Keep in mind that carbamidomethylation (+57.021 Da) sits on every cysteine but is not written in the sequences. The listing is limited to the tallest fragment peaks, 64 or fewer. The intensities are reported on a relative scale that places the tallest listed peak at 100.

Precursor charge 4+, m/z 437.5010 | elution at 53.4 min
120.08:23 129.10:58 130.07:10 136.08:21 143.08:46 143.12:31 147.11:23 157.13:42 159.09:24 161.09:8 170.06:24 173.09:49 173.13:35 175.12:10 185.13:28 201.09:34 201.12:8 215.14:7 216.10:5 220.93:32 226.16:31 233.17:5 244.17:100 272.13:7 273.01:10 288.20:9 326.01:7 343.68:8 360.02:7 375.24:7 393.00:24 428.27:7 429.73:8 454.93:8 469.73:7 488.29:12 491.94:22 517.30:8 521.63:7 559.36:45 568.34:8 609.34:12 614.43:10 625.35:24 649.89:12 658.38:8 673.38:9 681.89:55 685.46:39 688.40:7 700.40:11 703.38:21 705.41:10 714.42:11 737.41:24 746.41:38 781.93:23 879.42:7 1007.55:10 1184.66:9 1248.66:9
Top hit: LAAELNKFM[Oxidation]LEKVPK
Confidence: 99%
Modifications: oxidation on M9 | Chemical formula: C80H135N19O22S | Monoisotopic mass: 1745.9750 Da | Precursor error: -0.0 ppm | Backbone bonds with an ion: 8 of 14 | Taxon: Mus musculus | Measured neutral mass: 1745.975 Da | Residues the ladder does not order: L1-A2, F8-V13
Assigned peaks:
y2	244.17
y1-H2O	129.10
y11^2	681.89
a2	157.13
y12^2	746.41
y2-H2O	226.16
b2	185.13
y10^2	625.35
y12-H2O^2	737.41
F immonium	120.08
y1	147.11
y13^2	781.93
y11-CH4SO^2	649.89
y12-CH4SO^2	714.42
y8	1007.55
y11-NH3^2	673.38
y9^2	568.34
y11^3	454.93
y13^3	521.63
int. AAE	272.13

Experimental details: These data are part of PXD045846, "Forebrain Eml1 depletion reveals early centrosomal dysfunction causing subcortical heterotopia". In terms of species, the sample is from Mus musculus. Recorded for this sample: strain: Neuro2A; material: cells; genotype: BioID-EML1 wild type; treatment: biotin; dose: 0.05 mM; extract: streptavidin pull-down of biotinylated proteins. Protein cleavage by trypsin. The peptide ions were fragmented by HCD; the mass spectrometer was Q Exactive.